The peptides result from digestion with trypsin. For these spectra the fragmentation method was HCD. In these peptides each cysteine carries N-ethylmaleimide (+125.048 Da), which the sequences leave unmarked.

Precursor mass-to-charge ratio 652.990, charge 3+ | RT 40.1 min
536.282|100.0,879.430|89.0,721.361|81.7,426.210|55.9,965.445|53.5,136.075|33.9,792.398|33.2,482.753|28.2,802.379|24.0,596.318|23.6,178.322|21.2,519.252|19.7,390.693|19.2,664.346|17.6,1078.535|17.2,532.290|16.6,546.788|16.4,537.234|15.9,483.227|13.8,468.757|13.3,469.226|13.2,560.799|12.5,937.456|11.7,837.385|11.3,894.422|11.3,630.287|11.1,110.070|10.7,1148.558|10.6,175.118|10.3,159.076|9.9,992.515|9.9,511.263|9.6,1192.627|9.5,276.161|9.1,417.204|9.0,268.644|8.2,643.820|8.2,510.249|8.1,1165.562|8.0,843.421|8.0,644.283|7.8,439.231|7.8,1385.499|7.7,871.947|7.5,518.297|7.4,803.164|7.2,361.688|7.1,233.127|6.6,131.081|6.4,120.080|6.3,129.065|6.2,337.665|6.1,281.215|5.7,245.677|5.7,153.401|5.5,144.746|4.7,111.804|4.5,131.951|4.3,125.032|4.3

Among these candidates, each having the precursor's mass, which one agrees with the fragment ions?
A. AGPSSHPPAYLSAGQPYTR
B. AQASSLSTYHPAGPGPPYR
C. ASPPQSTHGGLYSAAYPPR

Option: A; peptide: AGPSSHPPAYLSAGQPYTR. Matching b and y ions: 17 for A, 3 for B and 3 for C.

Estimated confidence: 99%
Annotation:
536.28 y4
879.43 y8
721.36 y6
965.45 b10
136.08 immonium Y
792.40 y7
802.38 b9
519.25 y4-NH3
664.35 y5
1078.54 b11
537.23 b6
483.23 b10++
937.46 a10
110.07 immonium H
175.12 y1
159.08 int SA
992.52 y9
276.16 y2
268.64 y4++
1165.56 b12
439.23 y3
131.08 int SA-CO
129.07 b2